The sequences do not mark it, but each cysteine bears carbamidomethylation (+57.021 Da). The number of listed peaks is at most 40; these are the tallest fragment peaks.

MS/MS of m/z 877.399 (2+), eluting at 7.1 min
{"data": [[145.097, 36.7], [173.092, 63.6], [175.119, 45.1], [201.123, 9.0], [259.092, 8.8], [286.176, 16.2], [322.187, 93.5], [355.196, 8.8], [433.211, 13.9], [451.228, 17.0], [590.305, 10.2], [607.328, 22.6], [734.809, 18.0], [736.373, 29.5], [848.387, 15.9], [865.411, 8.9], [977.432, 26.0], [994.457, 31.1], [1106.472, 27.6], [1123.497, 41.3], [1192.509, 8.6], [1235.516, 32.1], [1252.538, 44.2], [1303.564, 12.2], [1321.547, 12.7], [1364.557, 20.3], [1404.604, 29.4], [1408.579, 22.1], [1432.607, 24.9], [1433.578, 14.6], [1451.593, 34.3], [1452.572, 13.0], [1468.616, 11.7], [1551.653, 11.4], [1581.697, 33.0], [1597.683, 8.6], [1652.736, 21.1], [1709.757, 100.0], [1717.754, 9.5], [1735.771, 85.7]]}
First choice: TALSEEEEEEREFR - 0.99
Molecular formula: C72H112N20O31
Bond coverage: 12 of 13
Neutral mass: 1752.783 Da
Order not fixed by the main ion series: S4-E5
Interpreted peaks: 145.097 = a2 | 173.092 = b2 | 175.119 = y1 | 201.123 = internal LS | 259.092 = internal EE | 286.176 = b3 | 322.187 = y2 | 355.196 = b4-H2O | 451.228 = y3 | 590.305 = y4-NH3 | 607.328 = y4 | 734.809 = y11^2 | 736.373 = y5 | 848.387 = y6-NH3 | 865.411 = y6 | 977.432 = y7-NH3 | 994.457 = y7 | 1106.472 = y8-NH3 | 1123.497 = y8 | 1235.516 = y9-NH3 | 1252.538 = y9 | 1303.564 = b11 | 1364.557 = y10-NH3 | 1404.604 = a12 | 1432.607 = b12 | 1451.593 = y11-NH3 | 1468.616 = y11 | 1581.697 = y12 | 1652.736 = y13

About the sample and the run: The peptides come from proteins digested with trypsin. The measurements were made on Orbitrap Fusion Lumos.